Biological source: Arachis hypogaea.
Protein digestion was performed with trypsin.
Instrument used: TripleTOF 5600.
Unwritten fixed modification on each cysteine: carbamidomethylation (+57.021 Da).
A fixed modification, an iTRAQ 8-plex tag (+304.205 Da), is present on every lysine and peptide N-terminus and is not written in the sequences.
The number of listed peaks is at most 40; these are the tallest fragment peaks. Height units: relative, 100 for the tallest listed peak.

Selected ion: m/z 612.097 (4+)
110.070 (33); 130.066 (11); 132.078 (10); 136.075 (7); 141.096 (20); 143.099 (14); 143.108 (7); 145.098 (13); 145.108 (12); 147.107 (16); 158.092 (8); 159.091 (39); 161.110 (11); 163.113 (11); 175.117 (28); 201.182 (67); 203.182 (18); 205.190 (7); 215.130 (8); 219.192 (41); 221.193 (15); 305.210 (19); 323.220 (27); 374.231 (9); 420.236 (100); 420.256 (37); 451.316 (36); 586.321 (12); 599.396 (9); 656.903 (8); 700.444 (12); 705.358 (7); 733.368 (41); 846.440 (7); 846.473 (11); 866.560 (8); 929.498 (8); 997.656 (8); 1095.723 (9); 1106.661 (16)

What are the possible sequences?
DPSEITWDTVNKK
Confidence in the match: secure, 99%

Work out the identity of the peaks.
159.091	imm. W
305.210	intact tag
420.236	b1
451.316	y1
586.321	b3-H2O
599.396	y5(2+)
656.903	y6(2+)
733.368	b4
846.440	b5
929.498	b6-H2O
997.656	y3

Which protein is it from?
Eukaryotic translation initiation factor 3 subunit C (Ahy_B05g078642, A0A444Z7Q6), residues 243 to 255; the same sequence is also encoded elsewhere (other genes: 3).